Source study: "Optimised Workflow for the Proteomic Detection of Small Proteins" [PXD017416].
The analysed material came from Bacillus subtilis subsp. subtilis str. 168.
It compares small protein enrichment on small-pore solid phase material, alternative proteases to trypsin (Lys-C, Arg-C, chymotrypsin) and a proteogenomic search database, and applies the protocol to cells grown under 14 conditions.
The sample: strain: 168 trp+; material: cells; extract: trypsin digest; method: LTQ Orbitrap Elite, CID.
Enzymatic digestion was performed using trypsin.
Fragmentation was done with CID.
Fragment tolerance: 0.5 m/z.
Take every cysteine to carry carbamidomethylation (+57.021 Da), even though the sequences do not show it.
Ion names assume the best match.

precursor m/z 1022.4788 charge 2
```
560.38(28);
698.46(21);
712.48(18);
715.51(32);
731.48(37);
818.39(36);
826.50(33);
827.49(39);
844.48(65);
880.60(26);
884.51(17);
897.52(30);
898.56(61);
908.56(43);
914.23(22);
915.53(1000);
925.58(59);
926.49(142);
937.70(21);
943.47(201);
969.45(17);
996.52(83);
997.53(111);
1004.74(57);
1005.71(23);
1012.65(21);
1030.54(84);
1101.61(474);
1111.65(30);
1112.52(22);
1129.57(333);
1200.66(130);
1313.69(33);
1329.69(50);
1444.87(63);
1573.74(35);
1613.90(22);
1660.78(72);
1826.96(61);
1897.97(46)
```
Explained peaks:
560.38,y5+
731.48,y7+
818.39,y8+
915.53,y9+
1030.54,y10+
1101.61,y11+
1200.66,y12+
1329.69,y13+
1444.87,y14+
1573.74,y15+
1660.78,y16+
880.60,y17++
937.70,y18++
715.51,b7+
844.48,b8+
943.47,b9+
1129.57,b11+
1313.69,b13+
1613.90,b16+
1826.96,b18+
1897.97,b19+
897.52,y9-H2O+
898.56,y9-NH3+
1012.65,y10-H2O+
698.46,b7-NH3+
826.50,b8-H2O+
827.49,b8-NH3+
925.58,b9-H2O+
926.49,b9-NH3+
996.52,b10-H2O+
997.53,b10-NH3+
1111.65,b11-H2O+
Interpretation: VANVSEDEVADPSGNENVAK (0.99)
PTMs: none
Molecular formula: C83H134N24O36
Calculated mass: 2042.9393 Da
Precursor mass error: +1.9 ppm
Matched intensity: 94%
Organism: Bacillus subtilis